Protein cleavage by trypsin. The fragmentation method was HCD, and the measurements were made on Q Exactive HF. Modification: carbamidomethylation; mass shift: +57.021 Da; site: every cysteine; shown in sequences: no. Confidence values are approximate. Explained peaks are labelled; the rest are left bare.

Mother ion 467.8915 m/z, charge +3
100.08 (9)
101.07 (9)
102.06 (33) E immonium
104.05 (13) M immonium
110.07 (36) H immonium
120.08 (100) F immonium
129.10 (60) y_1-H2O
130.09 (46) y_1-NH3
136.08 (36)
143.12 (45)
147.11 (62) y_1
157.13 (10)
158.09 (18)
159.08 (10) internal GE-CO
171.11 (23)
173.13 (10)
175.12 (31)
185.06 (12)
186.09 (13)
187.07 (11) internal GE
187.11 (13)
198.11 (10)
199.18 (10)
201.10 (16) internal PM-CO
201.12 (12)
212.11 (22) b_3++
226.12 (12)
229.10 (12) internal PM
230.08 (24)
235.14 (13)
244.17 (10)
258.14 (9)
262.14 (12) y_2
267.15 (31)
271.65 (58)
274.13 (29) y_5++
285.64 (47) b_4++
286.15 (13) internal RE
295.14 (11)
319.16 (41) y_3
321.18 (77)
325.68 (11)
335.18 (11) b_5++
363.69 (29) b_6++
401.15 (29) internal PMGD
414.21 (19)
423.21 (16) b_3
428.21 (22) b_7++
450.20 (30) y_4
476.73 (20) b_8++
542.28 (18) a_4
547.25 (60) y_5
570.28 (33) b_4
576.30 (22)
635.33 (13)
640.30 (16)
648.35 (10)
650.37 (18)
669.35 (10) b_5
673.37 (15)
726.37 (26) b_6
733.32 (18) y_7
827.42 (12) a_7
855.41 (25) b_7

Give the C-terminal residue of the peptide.
Lysine, K.

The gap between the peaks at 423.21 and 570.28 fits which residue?
The gap equals 147.07 and corresponds to phenylalanine (F), which has a residue mass of 147.07.

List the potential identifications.
1. HREFVGEPMGDK: 99%